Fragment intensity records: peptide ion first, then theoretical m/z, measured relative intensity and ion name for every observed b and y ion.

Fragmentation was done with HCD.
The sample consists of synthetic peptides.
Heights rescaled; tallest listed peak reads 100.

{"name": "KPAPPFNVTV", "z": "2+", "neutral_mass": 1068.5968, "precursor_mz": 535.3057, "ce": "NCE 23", "mz": [118.086, 219.134, 226.155, 297.192, 318.202, 376.708, 394.245, 426.242, 432.245, 476.766, 638.366, 676.366, 752.409, 773.419, 844.456, 851.477, 952.525], "intensity": [15, 97, 8, 15, 5, 18, 4, 43, 2, 91, 9, 2, 40, 13, 4, 100, 23], "label": ["y1", "y2", "b2", "b3", "y3", "b7^2", "b4", "b8^2", "y4", "b9^2", "b6", "y6", "b7", "y7", "y8", "b8", "b9"]}

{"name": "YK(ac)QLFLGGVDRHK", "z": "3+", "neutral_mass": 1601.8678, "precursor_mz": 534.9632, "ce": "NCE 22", "mz": [147.113, 220.640, 334.176, 356.198, 361.697, 384.709, 441.251, 446.750, 462.235, 514.785, 555.300, 571.327, 575.319, 635.357, 711.390, 720.410, 722.387, 728.888, 768.411, 881.495, 1163.609], "intensity": [3, 7, 28, 2, 2, 7, 5, 1, 6, 7, 4, 18, 6, 100, 4, 18, 9, 8, 9, 2, 1], "label": ["y1", "y3^2", "b2", "y6^2", "b5^2", "y7^2", "y8^2", "b7^2", "b3", "y9^2", "y4", "y10^2", "b4", "y11^2", "y6", "y12^2", "b5", "b12^2", "y7", "y8", "b10"]}

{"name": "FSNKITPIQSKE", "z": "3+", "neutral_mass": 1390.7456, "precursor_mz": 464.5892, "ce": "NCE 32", "mz": [148.060, 235.108, 246.127, 276.155, 295.668, 302.669, 346.192, 349.151, 351.195, 363.187, 394.719, 401.719, 451.261, 477.246, 491.246, 522.308, 558.806, 579.330, 590.330, 604.330, 622.846, 691.377, 701.383, 788.430, 802.430, 901.514, 915.515, 1043.609], "intensity": [37, 36, 2, 60, 2, 2, 21, 12, 91, 78, 34, 9, 1, 31, 96, 9, 1, 8, 42, 42, 16, 54, 100, 3, 32, 3, 13, 2], "label": ["y1", "b2", "y4^2", "y2", "b5^2", "y5^2", "b6^2", "b3", "y6^2", "y3", "b7^2", "y7^2", "b8^2", "b4", "y4", "y9^2", "b10^2", "y10^2", "b5", "y5", "y11^2", "b6", "y6", "b7", "y7", "b8", "y8", "y9"]}

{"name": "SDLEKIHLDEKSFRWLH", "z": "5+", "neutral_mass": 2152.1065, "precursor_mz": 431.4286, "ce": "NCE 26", "mz": [156.077, 203.066, 269.161, 325.184, 368.198, 423.224, 444.235, 455.240, 487.272, 489.921, 526.275, 527.616, 551.793, 570.314, 609.307, 613.328, 651.023, 665.849, 734.378], "intensity": [100, 9, 9, 5, 27, 20, 7, 14, 7, 11, 39, 7, 14, 14, 18, 27, 14, 9, 7], "label": ["y1", "b2", "y2", "y7^3", "y8^3", "y6^2", "y10^3", "y3", "y7^2", "y11^3", "b9^2", "y12^3", "y8^2", "y13^3", "y9^2", "y14^3", "y15^3", "y10^2", "y11^2"]}

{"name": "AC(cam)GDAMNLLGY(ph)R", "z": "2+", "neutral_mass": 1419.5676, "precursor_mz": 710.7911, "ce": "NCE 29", "mz": [175.119, 232.075, 289.096, 404.123, 418.149, 475.161, 588.254, 606.201, 675.273, 701.338, 720.244, 815.381, 833.328, 946.412, 1017.459, 1132.486, 1189.507], "intensity": [17, 38, 3, 22, 11, 81, 60, 4, 4, 32, 4, 67, 10, 48, 46, 22, 100], "label": ["y1", "b2", "b3", "b4", "y2", "b5", "y4", "b6", "y11^2", "y5", "b7", "y6", "b8", "b9", "y8", "y9", "y10"]}

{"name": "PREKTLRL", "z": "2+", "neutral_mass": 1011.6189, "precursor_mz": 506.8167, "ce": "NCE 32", "mz": [132.102, 254.161, 288.203, 363.219, 383.204, 401.287, 441.269, 458.290, 502.335, 511.299, 612.346, 630.430, 725.430, 759.472, 881.532], "intensity": [7, 37, 6, 10, 12, 7, 100, 20, 12, 8, 7, 27, 22, 70, 5], "label": ["y1", "b2", "y2", "b6^2", "b3", "y3", "b7^2", "y7^2", "y4", "b4", "b5", "y5", "b6", "y6", "b7"]}

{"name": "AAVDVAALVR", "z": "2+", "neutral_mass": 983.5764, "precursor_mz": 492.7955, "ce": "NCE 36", "mz": [143.081, 175.119, 242.150, 274.187, 357.177, 387.271, 456.245, 458.309, 529.346, 628.414, 743.441, 842.509, 913.547], "intensity": [28, 19, 10, 5, 24, 9, 3, 27, 73, 56, 100, 28, 2], "label": ["b2", "y1", "b3", "y2", "b4", "y3", "b5", "y4", "y5", "y6", "y7", "y8", "y9"]}

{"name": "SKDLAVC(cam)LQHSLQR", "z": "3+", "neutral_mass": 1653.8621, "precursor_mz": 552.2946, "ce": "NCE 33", "mz": [175.119, 216.134, 303.178, 320.680, 331.161, 384.709, 387.694, 416.262, 441.251, 444.245, 503.294, 515.282, 521.267, 570.801, 576.795, 606.319, 614.351, 620.311, 640.353, 662.861, 720.375, 768.411, 774.381, 881.495, 887.466, 1015.524, 1041.526, 1140.594, 1211.631], "intensity": [21, 46, 10, 15, 32, 2, 2, 19, 7, 10, 60, 7, 60, 54, 1, 75, 9, 2, 80, 45, 100, 44, 5, 30, 3, 2, 53, 15, 7], "label": ["y1", "b2", "y2", "y5^2", "b3", "y6^2", "b7^2", "y3", "y7^2", "b4", "y4", "b5", "y8^2", "y9^2", "b10^2", "y10^2", "b6", "b11^2", "y5", "y11^2", "y12^2", "y6", "b7", "y7", "b8", "b9", "y8", "y9", "y10"]}